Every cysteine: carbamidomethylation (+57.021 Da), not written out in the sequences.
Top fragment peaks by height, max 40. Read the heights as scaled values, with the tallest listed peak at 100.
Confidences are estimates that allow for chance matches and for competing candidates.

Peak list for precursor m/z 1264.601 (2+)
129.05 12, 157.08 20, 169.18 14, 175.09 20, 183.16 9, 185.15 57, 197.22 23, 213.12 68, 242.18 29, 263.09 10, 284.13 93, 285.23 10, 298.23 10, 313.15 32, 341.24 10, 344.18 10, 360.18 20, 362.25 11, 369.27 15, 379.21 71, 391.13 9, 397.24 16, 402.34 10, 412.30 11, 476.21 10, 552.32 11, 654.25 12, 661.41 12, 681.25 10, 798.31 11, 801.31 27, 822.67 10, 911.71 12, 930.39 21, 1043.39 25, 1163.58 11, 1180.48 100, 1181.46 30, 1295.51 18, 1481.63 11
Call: VIALQYPVYWDHLEFCDGFR (confidence 99%)
Modifications: only the fixed ones
Protein: Maspardin (SPG21, Q9NZD8)
Protein positions: 73-92
Order not shown by the fragments: V1-I2, Q5-Y9, C16-D17, G18-F19
Marked peaks: 175.09 is y1, 379.21 is y3, 654.25 is y5, 801.31 is y6, 930.39 is y7, 1043.39 is y8, 1180.48 is y9, 1295.51 is y10, 1481.63 is y11, 213.12 is b2, 284.13 is b3, 397.24 is b4, 157.08 is y1-18, 362.25 is y3-17, 476.21 is y4-18, 185.15 is a2, 369.27 is a4, 1181.46 is y9+i

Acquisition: The origin of the sample is Homo sapiens. Experimental condition: run type: fraction series; strain: HCCLM3; material: cultured cells; health: hepatocellular carcinoma; medium: DMEM with 10% fetal bovine serum; extract: whole-cell lysate tryptic peptides, high-pH reversed-phase fractionated; fraction: 1. Peptides were generated by digestion with trypsin. Acquisition details: instrument Q Exactive HF, fragmentation HCD. Low-resolution MS/MS; allow 0.5 m/z on fragment masses.